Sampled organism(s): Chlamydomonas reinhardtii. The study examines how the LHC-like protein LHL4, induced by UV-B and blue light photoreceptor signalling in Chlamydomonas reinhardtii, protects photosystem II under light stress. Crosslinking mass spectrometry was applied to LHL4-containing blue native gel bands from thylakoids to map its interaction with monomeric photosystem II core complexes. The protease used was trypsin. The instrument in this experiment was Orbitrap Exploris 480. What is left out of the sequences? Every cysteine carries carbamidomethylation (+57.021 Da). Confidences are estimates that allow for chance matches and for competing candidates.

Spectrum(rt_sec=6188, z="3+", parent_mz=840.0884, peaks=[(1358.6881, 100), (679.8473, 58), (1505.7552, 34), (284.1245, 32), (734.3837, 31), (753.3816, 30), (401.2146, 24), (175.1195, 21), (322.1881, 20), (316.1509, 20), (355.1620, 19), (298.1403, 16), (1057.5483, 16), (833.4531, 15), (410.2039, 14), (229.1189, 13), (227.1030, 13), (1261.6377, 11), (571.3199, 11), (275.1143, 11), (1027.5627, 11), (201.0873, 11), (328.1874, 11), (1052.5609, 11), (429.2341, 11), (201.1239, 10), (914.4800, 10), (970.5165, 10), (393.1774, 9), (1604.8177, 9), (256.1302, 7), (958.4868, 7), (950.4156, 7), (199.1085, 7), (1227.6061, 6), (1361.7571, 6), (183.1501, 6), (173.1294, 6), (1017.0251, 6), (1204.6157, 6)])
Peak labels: int SL-CO at 173.1294 | y1 at 175.1195 | int PE-CO at 199.1085 | int EA at 201.0873 | int SL at 201.1239 | int PE at 227.1030 | int LD at 229.1189 | a3 at 256.1302 | b3 at 284.1245 | int PEA at 298.1403 | int SLD at 316.1509 | int DLV at 328.1874 | b4 at 355.1620 | y3 at 401.2146 | int SLDL at 429.2341 | y5 at 571.3199 | y12++ at 679.8473 | y6 at 734.3837 | y13++ at 753.3816 | y7 at 833.4531 | y8 at 970.5165 | y18++ at 1017.0251 | y9 at 1057.5483 | y10 at 1204.6157 | y11 at 1261.6377 | y12 at 1358.6881 | y13 at 1505.7552 | y14 at 1604.8177
Suggested sequence: GPEAMSLDLVFPGFSHVYGIPER - 0.99
Monoisotopic mass: 2517.2362 Da | Explained intensity: 83% | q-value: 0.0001 | Taxon: Chlamydomonas reinhardtii | Neutral mass: 2517.243 Da | Residues whose order the peaks leave open: G1-E3, S6-L9, G19-I20, P21-E22